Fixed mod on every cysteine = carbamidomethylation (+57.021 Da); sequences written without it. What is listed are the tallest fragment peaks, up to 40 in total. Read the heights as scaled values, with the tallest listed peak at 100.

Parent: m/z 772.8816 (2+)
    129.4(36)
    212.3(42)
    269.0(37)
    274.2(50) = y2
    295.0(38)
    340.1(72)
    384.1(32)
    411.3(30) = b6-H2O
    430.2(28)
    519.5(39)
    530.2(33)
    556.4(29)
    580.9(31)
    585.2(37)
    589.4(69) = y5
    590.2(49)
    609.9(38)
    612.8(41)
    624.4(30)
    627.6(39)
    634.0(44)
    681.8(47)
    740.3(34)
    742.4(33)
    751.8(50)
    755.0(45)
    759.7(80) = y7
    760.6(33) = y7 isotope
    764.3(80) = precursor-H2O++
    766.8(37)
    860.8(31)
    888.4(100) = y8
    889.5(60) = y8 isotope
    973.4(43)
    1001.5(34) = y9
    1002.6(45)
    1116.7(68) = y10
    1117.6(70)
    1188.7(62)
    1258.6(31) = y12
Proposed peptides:
* GGATAADIEGLGEEVR: 0.90
Elemental formula: C63H105N19O26
Precursor mass error: +0.5 ppm
Bond coverage: 7 of 15
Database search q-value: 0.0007
Protein match: UDP-N-acetylenolpyruvoylglucosamine reductase (murB, A9VWV7)
Taxon: Methylorubrum extorquens
Neutral mass: 1543.749 Da

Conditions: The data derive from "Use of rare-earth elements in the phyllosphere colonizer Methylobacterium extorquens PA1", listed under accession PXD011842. Sample organism: Methylorubrum extorquens PA1. Conditions of this sample: strain: PA1; material: bacterial cells; setting: in planta (Arabidopsis thaliana phyllosphere). The proteins were cleaved with trypsin. MS instrument: Orbitrap Fusion | fragmentation: HCD. Fragment tolerance: 0.5 m/z.